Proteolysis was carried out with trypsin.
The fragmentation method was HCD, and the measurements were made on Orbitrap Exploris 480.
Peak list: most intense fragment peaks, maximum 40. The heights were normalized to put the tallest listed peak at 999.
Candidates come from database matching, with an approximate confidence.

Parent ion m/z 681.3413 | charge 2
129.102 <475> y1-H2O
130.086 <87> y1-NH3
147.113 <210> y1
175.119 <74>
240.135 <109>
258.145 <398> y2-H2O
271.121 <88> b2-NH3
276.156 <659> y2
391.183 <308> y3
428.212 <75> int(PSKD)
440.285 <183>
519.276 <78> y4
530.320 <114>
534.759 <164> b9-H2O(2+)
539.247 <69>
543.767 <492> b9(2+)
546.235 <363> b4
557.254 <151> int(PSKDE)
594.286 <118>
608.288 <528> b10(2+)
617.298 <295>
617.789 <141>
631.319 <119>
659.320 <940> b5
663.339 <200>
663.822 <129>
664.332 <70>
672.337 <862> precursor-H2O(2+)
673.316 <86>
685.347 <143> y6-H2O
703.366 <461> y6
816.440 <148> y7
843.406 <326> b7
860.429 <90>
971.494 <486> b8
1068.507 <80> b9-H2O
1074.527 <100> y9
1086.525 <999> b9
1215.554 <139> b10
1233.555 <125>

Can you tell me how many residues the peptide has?
Residue count: 11.

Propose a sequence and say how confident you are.
MREEIPSKDEK
Reliability: firm

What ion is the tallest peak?
m/z 1086.525, ion b9, the first 9 residues (MREEIPSKD), charge 1+.

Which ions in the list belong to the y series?
y1, y2, y3, y4, y6, y7 and y9.